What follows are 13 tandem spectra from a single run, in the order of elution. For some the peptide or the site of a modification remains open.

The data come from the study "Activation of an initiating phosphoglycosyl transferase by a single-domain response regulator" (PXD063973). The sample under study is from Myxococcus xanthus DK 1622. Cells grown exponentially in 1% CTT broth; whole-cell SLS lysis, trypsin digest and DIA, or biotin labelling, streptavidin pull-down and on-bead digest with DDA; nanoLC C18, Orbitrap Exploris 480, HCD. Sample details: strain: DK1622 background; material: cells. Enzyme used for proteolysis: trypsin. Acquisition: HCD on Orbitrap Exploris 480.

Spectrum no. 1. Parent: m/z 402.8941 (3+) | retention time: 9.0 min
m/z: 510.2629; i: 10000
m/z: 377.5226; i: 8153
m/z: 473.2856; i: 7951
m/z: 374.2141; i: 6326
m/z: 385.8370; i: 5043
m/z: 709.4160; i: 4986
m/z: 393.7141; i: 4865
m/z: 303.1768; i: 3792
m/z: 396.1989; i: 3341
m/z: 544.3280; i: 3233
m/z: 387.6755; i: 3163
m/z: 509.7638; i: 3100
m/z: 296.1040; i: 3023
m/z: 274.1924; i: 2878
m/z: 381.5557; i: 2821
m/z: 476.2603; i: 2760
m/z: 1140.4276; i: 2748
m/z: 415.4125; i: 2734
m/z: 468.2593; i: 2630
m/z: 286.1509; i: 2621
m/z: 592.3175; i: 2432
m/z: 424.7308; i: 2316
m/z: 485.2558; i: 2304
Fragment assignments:
274.1924,y2
473.2856,y4
544.3280,y5
476.2603,y9++
592.3175,b6
Top candidate: ALAHAQAAAQVR
Chance of being right: 90%
Error: -2.0 ppm
Explained intensity: 21%
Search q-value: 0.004

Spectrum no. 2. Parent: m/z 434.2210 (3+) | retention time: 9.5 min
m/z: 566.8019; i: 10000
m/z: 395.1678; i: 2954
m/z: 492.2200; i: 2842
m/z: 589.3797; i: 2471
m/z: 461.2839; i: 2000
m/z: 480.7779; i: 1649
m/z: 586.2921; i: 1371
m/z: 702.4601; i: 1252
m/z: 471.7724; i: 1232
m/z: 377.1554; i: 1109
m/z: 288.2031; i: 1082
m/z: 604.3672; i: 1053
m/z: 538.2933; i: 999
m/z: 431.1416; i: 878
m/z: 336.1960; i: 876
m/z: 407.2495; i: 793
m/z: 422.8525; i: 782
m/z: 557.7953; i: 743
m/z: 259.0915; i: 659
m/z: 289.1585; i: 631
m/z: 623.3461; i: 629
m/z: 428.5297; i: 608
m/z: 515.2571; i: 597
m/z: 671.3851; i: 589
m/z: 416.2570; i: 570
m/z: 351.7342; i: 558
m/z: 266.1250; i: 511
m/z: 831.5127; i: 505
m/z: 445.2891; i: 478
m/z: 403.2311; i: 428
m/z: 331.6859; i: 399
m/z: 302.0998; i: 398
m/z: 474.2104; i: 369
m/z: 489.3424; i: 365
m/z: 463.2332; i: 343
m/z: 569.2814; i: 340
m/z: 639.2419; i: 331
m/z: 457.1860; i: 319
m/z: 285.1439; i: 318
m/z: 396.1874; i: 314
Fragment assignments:
445.2891,y4
671.3851,y6
336.1960,y6++
Top candidate: ANTLDDPEAARK
Chance of being right: 60%
Probable co-eluting peptide: AHGEPLGDEEIKGTKR (4+), giving b3 266.1250, b4 395.1678, y4 461.2839, b5 492.2200, y5 589.3797, y6 702.4601

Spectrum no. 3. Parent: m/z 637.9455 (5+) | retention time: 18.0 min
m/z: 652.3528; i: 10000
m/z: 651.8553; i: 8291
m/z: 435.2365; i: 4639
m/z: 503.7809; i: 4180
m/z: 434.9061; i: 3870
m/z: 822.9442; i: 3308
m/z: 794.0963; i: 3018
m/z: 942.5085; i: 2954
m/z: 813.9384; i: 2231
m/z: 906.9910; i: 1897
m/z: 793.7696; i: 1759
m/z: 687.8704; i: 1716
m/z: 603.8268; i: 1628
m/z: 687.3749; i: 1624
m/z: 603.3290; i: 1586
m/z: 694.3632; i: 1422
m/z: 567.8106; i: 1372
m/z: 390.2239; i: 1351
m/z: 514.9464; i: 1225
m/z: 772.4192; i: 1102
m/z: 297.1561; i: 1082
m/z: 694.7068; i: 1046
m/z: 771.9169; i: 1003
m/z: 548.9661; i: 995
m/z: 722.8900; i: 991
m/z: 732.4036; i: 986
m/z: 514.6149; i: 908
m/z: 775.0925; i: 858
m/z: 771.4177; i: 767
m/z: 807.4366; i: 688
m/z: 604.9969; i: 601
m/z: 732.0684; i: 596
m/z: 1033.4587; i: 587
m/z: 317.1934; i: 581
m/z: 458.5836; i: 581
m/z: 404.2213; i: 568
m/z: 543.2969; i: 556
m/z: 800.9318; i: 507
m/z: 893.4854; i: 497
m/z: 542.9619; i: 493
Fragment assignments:
317.1934,y3
503.7809,y10++
567.8106,y11++
603.3290,y12++
651.8553,y13++
434.9061,y13+++
687.3749,y14++
458.5836,y14+++
722.8900,y15++
771.4177,y16++
514.6149,y16+++
732.0684,y22+++
793.7696,y24+++
807.4366,b7
404.2213,b7++
772.4192,b14++
822.9442,b15++
548.9661,b15+++
906.9910,b17++
604.9969,b17+++
942.5085,b18++
813.9384,b15-H2O++
297.1561,internal PAQ
435.2365,y13+++ isotope
514.9464,y16+++ isotope
603.8268,y12++ isotope
652.3528,y13++ isotope
687.8704,y14++ isotope
732.4036,y22+++ isotope
771.9169,y16++ isotope
Top candidate: VHKDDVLGQLNRPATPAAPAQPAGPRPNAAR
Chance of being right: 90%
Error: -1.7 ppm
Explained intensity: 86%
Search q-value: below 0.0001

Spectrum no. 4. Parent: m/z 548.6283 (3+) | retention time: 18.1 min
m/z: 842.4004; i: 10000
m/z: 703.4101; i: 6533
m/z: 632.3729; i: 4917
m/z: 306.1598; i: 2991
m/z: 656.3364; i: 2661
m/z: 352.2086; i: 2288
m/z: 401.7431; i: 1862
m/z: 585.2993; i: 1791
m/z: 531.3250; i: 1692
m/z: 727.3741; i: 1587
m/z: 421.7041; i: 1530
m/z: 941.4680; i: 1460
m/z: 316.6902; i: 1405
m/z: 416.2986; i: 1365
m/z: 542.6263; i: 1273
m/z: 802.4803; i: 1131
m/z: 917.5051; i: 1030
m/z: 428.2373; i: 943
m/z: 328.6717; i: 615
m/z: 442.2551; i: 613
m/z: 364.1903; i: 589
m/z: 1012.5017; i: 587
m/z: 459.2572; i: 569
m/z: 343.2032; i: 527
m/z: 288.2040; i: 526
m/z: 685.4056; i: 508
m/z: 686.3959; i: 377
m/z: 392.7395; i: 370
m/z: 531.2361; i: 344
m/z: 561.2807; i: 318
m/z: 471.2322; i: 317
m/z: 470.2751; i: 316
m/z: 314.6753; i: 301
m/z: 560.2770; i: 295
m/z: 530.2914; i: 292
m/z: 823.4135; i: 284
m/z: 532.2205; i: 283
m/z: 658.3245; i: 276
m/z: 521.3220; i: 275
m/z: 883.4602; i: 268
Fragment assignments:
288.2040,y2
416.2986,y3
531.3250,y4
632.3729,y5
316.6902,y5++
703.4101,y6
352.2086,y6++
802.4803,y7
401.7431,y7++
917.5051,y8
459.2572,y8++
530.2914,y10++
470.2751,b4
585.2993,b5
656.3364,b6
328.6717,b6++
727.3741,b7
364.1903,b7++
842.4004,b8
421.7041,b8++
941.4680,b9
1012.5017,b10
685.4056,y6-H2O
343.2032,y6-H2O++
392.7395,y7-H2O++
542.6263,prec-H2O+++
Top candidate: ARLEDAADVATDKLR
Chance of being right: 99%
Error: -0.5 ppm
Explained intensity: 86%
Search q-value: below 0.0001

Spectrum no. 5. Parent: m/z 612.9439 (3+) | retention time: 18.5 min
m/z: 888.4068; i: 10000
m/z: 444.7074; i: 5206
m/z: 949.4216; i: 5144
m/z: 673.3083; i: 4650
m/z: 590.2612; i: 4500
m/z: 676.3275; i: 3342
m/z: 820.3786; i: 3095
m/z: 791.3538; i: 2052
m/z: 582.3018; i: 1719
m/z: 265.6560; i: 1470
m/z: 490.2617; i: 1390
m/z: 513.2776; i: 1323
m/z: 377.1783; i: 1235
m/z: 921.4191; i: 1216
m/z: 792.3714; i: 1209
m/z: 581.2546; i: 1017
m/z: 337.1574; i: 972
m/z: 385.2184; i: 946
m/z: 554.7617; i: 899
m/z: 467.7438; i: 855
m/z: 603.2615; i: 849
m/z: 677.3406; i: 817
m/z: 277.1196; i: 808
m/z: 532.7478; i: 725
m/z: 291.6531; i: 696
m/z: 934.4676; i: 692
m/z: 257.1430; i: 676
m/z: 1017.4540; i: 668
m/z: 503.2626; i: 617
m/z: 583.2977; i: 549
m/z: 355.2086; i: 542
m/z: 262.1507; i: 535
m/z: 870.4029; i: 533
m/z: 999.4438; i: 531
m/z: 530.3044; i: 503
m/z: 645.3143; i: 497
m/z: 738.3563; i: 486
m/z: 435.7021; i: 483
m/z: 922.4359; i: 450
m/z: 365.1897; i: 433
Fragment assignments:
377.1783,y3
490.2617,y4
676.3275,y6
791.3538,y7
888.4068,y8
444.7074,y8++
1017.4540,y9
385.2184,b3
513.2776,b4
257.1430,b4++
673.3083,b5
337.1574,b5++
820.3786,b6
949.4216,b7
581.2546,b9++
870.4029,y8-H2O
435.7021,y8-H2O++
999.4438,y9-H2O
645.3143,a5
277.1196,internal FE
Top candidate: RIDQC(cam)FEPDGEISDR
Chance of being right: 99%
Error: -0.5 ppm
Explained intensity: 69%
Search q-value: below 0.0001

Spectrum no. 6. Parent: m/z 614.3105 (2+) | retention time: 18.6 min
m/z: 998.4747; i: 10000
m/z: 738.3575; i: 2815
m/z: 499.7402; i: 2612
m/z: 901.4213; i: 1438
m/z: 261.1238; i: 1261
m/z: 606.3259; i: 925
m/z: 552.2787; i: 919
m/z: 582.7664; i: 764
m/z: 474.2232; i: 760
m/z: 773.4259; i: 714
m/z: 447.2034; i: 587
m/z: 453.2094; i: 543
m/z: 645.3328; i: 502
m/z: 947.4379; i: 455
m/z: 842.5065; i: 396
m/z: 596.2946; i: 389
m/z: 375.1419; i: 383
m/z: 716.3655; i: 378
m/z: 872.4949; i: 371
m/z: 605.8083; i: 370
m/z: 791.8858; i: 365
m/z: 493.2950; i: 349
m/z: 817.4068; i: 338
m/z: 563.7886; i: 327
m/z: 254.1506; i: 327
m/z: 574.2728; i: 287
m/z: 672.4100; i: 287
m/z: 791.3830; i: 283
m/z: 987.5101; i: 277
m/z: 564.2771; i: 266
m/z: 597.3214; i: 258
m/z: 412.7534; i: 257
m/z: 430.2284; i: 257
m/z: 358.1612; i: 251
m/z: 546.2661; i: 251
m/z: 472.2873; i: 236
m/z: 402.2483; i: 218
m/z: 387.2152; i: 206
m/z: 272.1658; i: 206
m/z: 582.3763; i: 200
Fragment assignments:
453.2094,y3
552.2787,y4
738.3575,y5
901.4213,y6
998.4747,y7
499.7402,y7++
563.7886,y8++
261.1238,internal PY
447.2034,internal PYW
Top candidate: TKPYWVYDR
Chance of being right: 99%
Error: -1.6 ppm
Explained intensity: 64%
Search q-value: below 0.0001

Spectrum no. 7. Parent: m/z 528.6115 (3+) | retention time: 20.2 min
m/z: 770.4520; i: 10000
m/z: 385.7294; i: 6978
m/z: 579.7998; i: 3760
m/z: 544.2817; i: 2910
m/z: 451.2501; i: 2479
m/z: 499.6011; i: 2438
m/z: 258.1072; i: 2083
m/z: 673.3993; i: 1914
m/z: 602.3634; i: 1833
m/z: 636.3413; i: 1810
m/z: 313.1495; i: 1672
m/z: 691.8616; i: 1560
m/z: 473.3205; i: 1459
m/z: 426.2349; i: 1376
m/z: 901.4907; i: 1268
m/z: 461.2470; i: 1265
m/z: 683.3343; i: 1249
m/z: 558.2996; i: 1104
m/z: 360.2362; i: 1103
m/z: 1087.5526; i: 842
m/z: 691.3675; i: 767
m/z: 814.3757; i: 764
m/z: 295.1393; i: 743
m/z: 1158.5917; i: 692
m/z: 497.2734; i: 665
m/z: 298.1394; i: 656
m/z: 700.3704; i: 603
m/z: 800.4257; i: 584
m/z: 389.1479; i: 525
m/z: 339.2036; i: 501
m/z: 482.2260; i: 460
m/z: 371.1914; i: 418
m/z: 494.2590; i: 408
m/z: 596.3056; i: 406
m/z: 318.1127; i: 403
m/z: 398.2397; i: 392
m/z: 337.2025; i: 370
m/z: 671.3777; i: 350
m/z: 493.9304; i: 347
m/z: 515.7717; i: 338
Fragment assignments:
360.2362,y3
473.3205,y4
602.3634,y5
673.3993,y6
337.2025,y6++
770.4520,y7
385.7294,y7++
901.4907,y8
451.2501,y8++
515.7717,y9++
1087.5526,y10
544.2817,y10++
1158.5917,y11
579.7998,y11++
636.3413,y12++
700.3704,y13++
499.6011,y14+++
313.1495,b3
426.2349,b4
497.2734,b5
683.3343,b7
814.3757,b8
691.3675,y13-H2O++
691.8616,y13-NH3++
295.1393,b3-H2O
398.2397,a4
258.1072,internal AGE
298.1394,internal PAE
318.1127,internal GEM
339.2036,internal PQL
371.1914,internal LAGE
389.1479,internal AGEM
596.3056,internal PQLAGE
Top candidate: SPQLAGEMPAELKGR
Chance of being right: 99%
Error: -0.7 ppm
Explained intensity: 92%
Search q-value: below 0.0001

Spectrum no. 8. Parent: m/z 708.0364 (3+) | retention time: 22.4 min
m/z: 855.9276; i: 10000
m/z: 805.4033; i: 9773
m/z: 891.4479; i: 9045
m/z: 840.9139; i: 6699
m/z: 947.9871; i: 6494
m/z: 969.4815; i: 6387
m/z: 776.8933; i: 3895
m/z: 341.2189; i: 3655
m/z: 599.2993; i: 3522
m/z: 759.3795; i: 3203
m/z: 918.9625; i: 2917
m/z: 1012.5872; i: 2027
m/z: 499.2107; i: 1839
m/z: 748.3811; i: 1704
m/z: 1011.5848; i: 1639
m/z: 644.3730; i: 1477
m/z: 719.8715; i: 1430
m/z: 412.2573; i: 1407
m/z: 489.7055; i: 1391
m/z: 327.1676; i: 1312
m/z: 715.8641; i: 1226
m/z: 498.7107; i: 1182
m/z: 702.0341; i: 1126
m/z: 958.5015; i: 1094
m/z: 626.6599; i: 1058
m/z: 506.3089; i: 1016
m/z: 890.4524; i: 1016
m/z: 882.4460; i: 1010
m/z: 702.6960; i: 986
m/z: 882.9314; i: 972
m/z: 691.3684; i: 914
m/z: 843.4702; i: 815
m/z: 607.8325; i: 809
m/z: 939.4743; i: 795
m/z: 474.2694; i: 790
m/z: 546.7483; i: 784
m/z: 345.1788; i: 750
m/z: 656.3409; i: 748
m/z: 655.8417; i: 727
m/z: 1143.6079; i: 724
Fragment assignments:
599.2993,y13++
655.8417,y14++
719.8715,y16++
748.3811,y17++
776.8933,y18++
805.4033,y19++
855.9276,y20++
891.4479,y21++
947.9871,y22++
341.2189,b3
412.2573,b4
882.4460,y21-H2O++
882.9314,y21-NH3++
939.4743,y22-NH3++
702.0341,prec-H2O+++
656.3409,y14++ isotope
Top candidate: NILATGGGGALPGMQRPGGGAGGR
Chance of being right: 90%
Error: +0.6 ppm
Explained intensity: 57%
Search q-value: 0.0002

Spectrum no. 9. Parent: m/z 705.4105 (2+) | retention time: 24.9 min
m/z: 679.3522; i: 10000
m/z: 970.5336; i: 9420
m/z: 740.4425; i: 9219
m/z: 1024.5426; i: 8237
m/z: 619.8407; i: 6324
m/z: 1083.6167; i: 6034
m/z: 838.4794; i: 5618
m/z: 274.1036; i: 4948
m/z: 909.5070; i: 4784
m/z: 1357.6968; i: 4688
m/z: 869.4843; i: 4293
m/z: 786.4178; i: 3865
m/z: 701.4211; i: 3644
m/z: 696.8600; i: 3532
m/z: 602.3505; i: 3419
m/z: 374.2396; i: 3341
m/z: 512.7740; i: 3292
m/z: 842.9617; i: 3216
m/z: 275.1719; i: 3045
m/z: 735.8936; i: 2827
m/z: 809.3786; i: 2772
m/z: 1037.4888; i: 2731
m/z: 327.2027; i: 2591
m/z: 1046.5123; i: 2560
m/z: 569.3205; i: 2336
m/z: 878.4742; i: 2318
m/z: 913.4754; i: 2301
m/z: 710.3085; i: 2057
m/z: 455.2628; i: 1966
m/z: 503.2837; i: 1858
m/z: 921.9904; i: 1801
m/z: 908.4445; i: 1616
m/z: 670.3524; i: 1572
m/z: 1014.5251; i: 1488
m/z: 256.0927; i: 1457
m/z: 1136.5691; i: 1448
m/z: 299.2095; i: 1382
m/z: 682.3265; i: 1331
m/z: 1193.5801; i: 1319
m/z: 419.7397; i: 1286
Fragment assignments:
740.4425,y7
869.4843,y8
970.5336,y9
1083.6167,y10
327.2027,b4
299.2095,a4
Top candidate: AGVVLTEPVQAVAR
Chance of being right: 90%
Error: +1.9 ppm
Explained intensity: 23%
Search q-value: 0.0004

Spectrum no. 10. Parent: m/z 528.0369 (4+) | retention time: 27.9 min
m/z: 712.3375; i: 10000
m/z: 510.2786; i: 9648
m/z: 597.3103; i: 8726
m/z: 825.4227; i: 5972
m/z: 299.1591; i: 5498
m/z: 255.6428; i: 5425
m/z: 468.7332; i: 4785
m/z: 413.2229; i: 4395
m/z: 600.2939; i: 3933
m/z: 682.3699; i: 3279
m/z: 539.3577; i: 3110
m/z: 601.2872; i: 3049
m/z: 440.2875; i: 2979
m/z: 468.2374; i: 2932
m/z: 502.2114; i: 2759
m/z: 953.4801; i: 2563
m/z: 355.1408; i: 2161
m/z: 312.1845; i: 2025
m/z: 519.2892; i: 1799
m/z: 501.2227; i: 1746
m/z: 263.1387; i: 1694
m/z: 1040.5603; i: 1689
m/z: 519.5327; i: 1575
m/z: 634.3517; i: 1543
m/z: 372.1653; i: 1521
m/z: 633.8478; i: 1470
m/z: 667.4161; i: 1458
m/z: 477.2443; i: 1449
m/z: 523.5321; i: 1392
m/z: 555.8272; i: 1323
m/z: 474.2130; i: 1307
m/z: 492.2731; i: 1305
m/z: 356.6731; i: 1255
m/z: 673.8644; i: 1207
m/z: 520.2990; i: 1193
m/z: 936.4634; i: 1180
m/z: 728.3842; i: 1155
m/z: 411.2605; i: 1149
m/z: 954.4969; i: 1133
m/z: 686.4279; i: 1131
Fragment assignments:
413.2229,y3
510.2786,y4
255.6428,y4++
597.3103,y5
299.1591,y5++
712.3375,y6
356.6731,y6++
825.4227,y7
953.4801,y8
477.2443,y8++
633.8478,y11++
682.3699,y12++
372.1653,b3
492.2731,y4-H2O
468.2374,y8-H2O++
468.7332,y8-NH3++
355.1408,b3-NH3
501.2227,b4-H2O
502.2114,b4-NH3
600.2939,b5-H2O
728.3842,b6-H2O
1040.5603,b9-NH3
634.3517,b11-NH3++
523.5321,prec-H2O++++
411.2605,internal PTLV
440.2875,internal KPTL
Top candidate: QGWFVKPTLVQLDSPTHR
Chance of being right: 99%
Error: +0.8 ppm
Explained intensity: 80%
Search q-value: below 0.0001

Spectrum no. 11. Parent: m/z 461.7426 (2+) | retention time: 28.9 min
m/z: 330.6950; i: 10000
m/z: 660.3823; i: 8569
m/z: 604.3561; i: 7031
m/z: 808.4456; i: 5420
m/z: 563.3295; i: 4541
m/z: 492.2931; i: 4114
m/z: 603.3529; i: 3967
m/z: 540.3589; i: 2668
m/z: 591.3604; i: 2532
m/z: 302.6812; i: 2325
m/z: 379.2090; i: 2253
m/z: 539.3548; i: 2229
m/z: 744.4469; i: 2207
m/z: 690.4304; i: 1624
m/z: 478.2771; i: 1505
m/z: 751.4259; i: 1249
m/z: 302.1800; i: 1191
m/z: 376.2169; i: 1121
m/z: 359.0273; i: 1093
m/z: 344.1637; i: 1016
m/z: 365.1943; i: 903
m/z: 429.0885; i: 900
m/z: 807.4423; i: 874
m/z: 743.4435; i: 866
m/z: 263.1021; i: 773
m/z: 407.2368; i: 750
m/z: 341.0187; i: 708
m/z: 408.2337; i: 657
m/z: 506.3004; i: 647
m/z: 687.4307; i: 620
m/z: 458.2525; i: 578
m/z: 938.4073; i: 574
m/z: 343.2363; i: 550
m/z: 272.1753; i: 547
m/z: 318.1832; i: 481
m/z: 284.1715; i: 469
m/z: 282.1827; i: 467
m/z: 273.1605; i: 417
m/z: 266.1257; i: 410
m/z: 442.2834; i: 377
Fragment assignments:
379.2090,y3
492.2931,y4
563.3295,y5
660.3823,y6
330.6950,y6++
263.1021,b2
282.1827,internal PAI
318.1832,internal IGF
Top candidate: DFPAIGFR
Chance of being right: 99%
Error: -0.2 ppm
Explained intensity: 39%
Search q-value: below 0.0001

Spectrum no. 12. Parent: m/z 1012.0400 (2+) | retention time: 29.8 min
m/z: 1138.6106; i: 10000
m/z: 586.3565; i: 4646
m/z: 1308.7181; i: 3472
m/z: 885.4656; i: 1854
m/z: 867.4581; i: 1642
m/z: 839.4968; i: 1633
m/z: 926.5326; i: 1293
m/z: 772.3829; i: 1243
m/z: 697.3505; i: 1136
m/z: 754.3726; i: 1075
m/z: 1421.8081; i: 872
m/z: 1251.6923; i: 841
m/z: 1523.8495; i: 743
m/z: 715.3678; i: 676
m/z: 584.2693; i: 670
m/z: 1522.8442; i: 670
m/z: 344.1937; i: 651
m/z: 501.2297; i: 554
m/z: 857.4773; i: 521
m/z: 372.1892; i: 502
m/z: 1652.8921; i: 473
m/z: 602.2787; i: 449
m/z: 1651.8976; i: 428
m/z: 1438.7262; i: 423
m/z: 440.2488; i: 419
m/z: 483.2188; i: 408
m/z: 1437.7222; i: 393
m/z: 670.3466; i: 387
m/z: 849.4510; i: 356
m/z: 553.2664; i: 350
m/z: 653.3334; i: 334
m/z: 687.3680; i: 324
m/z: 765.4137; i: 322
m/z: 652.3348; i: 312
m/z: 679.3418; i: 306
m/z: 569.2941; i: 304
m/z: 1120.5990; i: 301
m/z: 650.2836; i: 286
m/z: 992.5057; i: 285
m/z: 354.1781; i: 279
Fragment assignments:
586.3565,y6
839.4968,y9
926.5326,y10
1138.6106,y12
1251.6923,y13
1308.7181,y14
1421.8081,y15
1522.8442,y16
1651.8976,y17
372.1892,b5
501.2297,b6
602.2787,b7
715.3678,b8
772.3829,b9
885.4656,b10
1437.7222,b16
1120.5990,y12-H2O
354.1781,b5-H2O
483.2188,b6-H2O
584.2693,b7-H2O
697.3505,b8-H2O
754.3726,b9-H2O
867.4581,b10-H2O
344.1937,a5
687.3680,a8
857.4773,a10
440.2488,internal PSALA
1438.7262,b16 isotope
1523.8495,y16 isotope
1652.8921,y17 isotope
Top candidate: AGSGVETLGLPDSPGVPSALAK
Chance of being right: 90%
Error: +1.0 ppm
Explained intensity: 92%
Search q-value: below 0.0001

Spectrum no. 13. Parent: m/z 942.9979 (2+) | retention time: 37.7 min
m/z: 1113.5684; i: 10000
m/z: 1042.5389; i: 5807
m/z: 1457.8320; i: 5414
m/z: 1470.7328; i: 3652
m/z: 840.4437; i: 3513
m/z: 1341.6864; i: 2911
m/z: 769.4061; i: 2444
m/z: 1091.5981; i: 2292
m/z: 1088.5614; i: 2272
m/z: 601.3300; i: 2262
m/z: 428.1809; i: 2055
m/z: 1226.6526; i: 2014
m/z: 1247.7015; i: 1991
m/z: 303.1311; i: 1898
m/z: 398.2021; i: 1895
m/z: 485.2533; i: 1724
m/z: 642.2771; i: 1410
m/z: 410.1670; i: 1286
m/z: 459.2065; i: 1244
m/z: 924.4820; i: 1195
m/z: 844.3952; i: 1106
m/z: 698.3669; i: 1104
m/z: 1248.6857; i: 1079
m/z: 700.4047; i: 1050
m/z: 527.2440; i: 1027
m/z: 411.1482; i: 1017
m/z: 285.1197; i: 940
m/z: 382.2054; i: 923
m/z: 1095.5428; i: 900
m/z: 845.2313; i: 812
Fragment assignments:
601.3300,y7
700.4047,y8
1091.5981,y11
1247.7015,y13
1457.8320,y15
428.1809,b4
1341.6864,b13
410.1670,b4-H2O
411.1482,b4-NH3
Top candidate: NPDTPIGVMLFVGPSGVGK
Chance of being right: 90%
Error: -0.1 ppm
Explained intensity: 30%
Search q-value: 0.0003